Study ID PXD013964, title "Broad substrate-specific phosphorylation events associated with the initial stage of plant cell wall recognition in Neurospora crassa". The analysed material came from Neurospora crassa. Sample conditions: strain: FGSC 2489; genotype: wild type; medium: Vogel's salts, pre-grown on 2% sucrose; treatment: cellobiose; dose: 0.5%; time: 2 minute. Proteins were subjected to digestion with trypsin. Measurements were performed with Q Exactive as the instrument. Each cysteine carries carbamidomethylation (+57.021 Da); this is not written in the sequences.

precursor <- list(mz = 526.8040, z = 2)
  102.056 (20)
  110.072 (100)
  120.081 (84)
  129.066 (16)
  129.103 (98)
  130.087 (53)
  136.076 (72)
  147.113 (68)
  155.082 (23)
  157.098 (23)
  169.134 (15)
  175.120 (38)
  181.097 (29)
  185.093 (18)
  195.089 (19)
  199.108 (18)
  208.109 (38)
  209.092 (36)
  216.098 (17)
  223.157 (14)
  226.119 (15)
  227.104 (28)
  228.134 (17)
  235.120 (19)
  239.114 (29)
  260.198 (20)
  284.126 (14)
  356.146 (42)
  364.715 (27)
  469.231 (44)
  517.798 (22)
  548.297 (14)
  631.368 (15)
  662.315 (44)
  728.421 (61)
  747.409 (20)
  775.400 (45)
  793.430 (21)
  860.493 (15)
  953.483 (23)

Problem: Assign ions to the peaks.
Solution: y1 +K 147.11; y2 +L 260.20; y5 +EEL 631.37; y6 +P 728.42; y6(2+) 364.72; b2 +QP 226.12; y1-H2O 129.10; y1-NH3 130.09; b2-H2O 208.11; b2-NH3 209.09; b6-H2O 662.32; b7-H2O 775.40; precursor-H2O(2+) 517.80; PEE internal 356.15; PEEL internal 469.23; Imm-E 102.06

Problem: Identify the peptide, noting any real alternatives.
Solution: {"QPVPEELLK": "99%"}

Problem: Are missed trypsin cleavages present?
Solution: Missed sites: 0.

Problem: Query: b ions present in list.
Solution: b2.